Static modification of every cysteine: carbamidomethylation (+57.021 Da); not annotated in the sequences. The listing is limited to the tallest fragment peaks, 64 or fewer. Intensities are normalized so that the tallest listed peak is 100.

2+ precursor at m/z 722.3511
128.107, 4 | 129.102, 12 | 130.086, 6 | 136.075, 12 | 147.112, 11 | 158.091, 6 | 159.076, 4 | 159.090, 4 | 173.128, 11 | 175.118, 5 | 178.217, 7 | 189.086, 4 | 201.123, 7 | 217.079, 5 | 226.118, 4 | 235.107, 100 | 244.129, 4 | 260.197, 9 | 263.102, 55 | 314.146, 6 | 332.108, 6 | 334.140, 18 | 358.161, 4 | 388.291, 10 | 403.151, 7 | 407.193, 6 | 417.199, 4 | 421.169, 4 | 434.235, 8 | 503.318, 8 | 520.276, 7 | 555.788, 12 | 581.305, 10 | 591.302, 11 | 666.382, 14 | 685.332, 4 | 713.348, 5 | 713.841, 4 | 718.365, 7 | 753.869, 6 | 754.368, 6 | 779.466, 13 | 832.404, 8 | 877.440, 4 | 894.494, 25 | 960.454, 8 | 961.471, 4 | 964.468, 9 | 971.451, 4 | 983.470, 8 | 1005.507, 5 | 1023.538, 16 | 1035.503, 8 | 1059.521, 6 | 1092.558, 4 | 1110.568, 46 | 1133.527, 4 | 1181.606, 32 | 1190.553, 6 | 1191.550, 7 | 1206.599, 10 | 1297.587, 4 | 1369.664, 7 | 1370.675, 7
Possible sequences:
#1 DFASEDIYDKIK, probability 99%
Monoisotopic mass: 1442.6929 Da
Source protein: Very-long-chain 3-oxoacyl-CoA reductase (HSD17B12, Q53GQ0)
Location: 108-119
Species: Homo sapiens
Neutral mass: 1442.688 Da
Residues the ladder does not order: D1-F2
Peak labels: y1-H2O at 129.102, y1-NH3 at 130.086, immonium Y at 136.075, y1 at 147.112, internal AS at 159.076, a2 at 235.107, internal DK at 244.129, y2 at 260.197, b2 at 263.102, internal SED at 332.108, b3 at 334.140, internal EDI at 358.161, y3 at 388.291, internal YDK at 407.193, b4 at 421.169, y4 at 503.318, internal IYDK at 520.276, y9++ at 555.788, y10++ at 591.302, y5 at 666.382, precursor-H2O++ at 713.348, precursor-NH3++ at 713.841, y6 at 779.466, y7 at 894.494, y8 at 1023.538, y9-H2O at 1092.558, y9 at 1110.568, y10 at 1181.606, b11 at 1297.587

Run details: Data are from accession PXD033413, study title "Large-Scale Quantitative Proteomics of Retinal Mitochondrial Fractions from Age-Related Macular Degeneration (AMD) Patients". The sample was prepared from Homo sapiens. Sample details: material: retinal pigment epithelium, organelle-enriched fraction; clinical group: early AMD (Minnesota Grading System stage 2). The enzyme used for digestion was trypsin. Mass spectrometer: Orbitrap Fusion Lumos.